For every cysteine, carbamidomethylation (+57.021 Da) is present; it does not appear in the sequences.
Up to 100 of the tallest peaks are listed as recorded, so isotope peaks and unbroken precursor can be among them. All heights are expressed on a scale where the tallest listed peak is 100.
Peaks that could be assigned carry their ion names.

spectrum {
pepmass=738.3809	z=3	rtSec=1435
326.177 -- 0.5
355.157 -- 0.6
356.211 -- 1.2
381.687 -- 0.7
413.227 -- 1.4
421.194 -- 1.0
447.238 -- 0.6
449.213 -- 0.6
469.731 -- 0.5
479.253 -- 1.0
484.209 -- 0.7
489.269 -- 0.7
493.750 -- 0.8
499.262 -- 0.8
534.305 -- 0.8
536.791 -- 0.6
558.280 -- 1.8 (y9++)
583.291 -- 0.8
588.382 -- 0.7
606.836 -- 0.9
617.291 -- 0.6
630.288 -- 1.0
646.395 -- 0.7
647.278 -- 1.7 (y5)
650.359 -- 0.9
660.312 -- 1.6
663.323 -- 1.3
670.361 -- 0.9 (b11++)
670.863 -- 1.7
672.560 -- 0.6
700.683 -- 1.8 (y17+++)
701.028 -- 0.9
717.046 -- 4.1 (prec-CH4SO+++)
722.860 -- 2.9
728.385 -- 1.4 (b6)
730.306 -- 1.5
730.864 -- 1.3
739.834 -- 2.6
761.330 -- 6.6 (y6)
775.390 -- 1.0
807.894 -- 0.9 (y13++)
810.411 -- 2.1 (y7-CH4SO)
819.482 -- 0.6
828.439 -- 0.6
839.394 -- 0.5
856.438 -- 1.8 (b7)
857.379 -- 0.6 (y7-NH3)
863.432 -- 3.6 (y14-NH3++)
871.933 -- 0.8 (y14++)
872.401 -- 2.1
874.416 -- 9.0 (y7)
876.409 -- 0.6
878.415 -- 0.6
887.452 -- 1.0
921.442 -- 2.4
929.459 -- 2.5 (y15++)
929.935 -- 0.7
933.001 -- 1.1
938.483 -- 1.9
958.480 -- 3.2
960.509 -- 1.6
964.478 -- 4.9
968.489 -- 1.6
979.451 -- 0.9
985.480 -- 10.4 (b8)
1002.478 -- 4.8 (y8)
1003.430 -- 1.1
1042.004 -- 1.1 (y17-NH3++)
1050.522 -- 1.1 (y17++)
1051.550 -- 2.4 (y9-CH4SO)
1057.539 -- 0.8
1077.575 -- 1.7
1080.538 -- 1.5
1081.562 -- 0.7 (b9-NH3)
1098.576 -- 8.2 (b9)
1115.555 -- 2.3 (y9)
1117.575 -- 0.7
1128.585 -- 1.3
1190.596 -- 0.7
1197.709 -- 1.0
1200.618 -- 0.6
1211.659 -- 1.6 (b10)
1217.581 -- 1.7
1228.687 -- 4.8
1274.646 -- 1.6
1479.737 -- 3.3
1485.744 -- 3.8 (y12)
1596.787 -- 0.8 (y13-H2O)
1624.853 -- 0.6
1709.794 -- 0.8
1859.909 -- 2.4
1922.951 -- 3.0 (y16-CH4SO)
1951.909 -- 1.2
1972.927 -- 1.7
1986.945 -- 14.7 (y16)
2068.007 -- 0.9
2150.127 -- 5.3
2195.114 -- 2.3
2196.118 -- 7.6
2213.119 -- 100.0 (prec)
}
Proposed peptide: LLEDKEQELLQLNSM(ox)HEK
Confidence in the match: confident
Mods: oxidation on M15
Elemental formula: C94H157N25O34S
Calculated monoisotopic mass: 2212.1045 Da
Precursor error: +7.4 ppm
Matched intensity: 66%
Backbone bonds with an ion: 13 of 17
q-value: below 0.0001
Protein match: V-type proton ATPase subunit a (AM588_10008966, W2HWQ2)
Position in protein: 112-129
Taxon: Phytophthora nicotianae
Neutral mass: 2212.121 Da
Order not shown by the fragments: S14-K18

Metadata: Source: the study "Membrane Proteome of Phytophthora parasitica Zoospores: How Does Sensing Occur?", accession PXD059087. The sample was obtained from Phytophthora nicotianae. Recorded for this sample: material: zoospore flagella membrane fraction; time: zoospore stage; medium: V8 liquid medium, then 2% water agar for 7 days, zoospores released in water; extract: membrane-enriched (Mem-PER), SDS-PAGE gel band in-gel tryptic digest. Enzymatic digestion was performed using trypsin. MS instrument: timsTOF Pro.